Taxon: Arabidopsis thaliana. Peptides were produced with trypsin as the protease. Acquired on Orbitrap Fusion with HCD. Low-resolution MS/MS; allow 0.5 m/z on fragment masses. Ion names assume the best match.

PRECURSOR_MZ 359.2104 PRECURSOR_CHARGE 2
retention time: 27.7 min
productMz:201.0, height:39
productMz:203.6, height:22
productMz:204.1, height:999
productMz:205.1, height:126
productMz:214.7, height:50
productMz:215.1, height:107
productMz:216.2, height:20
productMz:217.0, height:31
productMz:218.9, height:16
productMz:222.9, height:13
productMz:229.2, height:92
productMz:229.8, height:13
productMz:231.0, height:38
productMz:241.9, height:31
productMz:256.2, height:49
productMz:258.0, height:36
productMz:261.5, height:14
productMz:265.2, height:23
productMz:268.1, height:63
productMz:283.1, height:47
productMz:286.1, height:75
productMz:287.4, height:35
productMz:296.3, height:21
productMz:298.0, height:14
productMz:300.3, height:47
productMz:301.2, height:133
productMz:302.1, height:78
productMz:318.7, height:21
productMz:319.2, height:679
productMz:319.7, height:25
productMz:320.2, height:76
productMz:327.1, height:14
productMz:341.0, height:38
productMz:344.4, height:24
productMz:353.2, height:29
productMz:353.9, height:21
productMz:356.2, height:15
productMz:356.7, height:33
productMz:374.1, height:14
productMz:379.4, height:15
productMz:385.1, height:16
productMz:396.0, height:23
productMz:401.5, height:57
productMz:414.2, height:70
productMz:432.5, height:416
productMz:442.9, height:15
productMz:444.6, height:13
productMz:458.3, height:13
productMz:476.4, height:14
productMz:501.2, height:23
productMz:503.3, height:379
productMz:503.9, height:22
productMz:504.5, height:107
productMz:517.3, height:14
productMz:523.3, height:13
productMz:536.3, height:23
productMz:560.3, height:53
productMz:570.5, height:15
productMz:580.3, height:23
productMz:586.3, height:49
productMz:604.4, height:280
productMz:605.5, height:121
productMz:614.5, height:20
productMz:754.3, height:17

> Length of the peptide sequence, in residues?
Peptide length = 7 residues.

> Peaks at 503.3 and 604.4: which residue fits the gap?
The spacing comes out at 101.1. That corresponds to threonine (T), residue mass 101.0.

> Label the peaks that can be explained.
* 204.1 = y2
* 215.1 = b2
* 268.1 = b3-H2O
* 286.1 = b3
* 301.2 = y3-H2O
* 319.2 = y3
* 414.2 = y4-H2O
* 503.3 = y5
* 586.3 = y6-H2O
* 604.4 = y6
* 605.5 = y6 isotope

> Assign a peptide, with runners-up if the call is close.
* LTALDGK	99%

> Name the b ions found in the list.
b2 and b3.

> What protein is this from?
Exocyst complex component SEC6 (SEC6, Q94AI6), residues 148 to 154; the same sequence is also encoded elsewhere (other genes: 1).

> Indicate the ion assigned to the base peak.
The ion at m/z 204.1 is y2, corresponding to the last 2 residues (GK), charge 1+.

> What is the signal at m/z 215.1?
The ion b2 accounts for m/z 215.1: the first 2 residues (LT), charge 1+.